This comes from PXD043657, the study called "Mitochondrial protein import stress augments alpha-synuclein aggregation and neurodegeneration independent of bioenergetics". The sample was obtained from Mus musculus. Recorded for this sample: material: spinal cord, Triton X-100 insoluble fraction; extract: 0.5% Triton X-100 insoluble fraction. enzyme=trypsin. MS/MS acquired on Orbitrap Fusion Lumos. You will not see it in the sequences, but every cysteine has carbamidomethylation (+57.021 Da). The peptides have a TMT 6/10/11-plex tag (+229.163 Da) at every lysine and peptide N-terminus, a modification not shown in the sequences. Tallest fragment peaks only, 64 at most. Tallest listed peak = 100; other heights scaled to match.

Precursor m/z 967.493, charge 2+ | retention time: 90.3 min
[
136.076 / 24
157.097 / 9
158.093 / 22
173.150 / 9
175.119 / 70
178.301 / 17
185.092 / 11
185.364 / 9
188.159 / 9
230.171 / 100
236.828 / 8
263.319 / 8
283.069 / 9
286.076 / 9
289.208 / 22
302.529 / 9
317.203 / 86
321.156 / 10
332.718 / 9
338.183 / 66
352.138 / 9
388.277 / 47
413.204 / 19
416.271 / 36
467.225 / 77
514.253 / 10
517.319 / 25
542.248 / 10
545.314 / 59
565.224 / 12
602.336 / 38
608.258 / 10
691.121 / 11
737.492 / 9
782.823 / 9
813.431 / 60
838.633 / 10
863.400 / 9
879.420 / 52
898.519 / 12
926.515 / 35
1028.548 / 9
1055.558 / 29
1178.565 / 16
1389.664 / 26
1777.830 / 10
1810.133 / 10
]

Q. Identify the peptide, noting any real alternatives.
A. {"SVEGPGGLEPSLDEYR": "99%"}

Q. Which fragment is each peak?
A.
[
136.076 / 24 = imm(Y)
157.097 / 9 = internal-PS-CO
158.093 / 22 = y1-NH3
173.150 / 9 = n/a
175.119 / 70 = y1
178.301 / 17 = n/a
185.092 / 11 = internal-PS
185.364 / 9 = n/a
188.159 / 9 = n/a
230.171 / 100 = intact tag
236.828 / 8 = n/a
263.319 / 8 = n/a
283.069 / 9 = n/a
286.076 / 9 = n/a
289.208 / 22 = a1
302.529 / 9 = n/a
317.203 / 86 = b1
321.156 / 10 = y2-NH3
332.718 / 9 = n/a
338.183 / 66 = y2
352.138 / 9 = n/a
388.277 / 47 = a2
413.204 / 19 = internal-PSLD
416.271 / 36 = b2
467.225 / 77 = y3
514.253 / 10 = n/a
517.319 / 25 = a3
542.248 / 10 = internal-PSLDE
545.314 / 59 = b3
565.224 / 12 = y4-NH3
602.336 / 38 = b4
608.258 / 10 = n/a
691.121 / 11 = n/a
737.492 / 9 = n/a
782.823 / 9 = n/a
813.431 / 60 = b7
838.633 / 10 = n/a
863.400 / 9 = n/a
879.420 / 52 = y7
898.519 / 12 = a8
926.515 / 35 = b8
1028.548 / 9 = n/a
1055.558 / 29 = b9
1178.565 / 16 = y10
1389.664 / 26 = y13
1777.830 / 10 = n/a
1810.133 / 10 = n/a
]

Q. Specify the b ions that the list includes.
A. b1, b2, b3, b4, b7, b8 and b9.

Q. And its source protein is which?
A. Protein FAM171A2 (Fam171a2, A2A699), residues 445 to 460.

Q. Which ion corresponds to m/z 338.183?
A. Identity of m/z 338.183: y2 - the last 2 residues (YR), charge 1+.

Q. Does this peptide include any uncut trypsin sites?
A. There are none.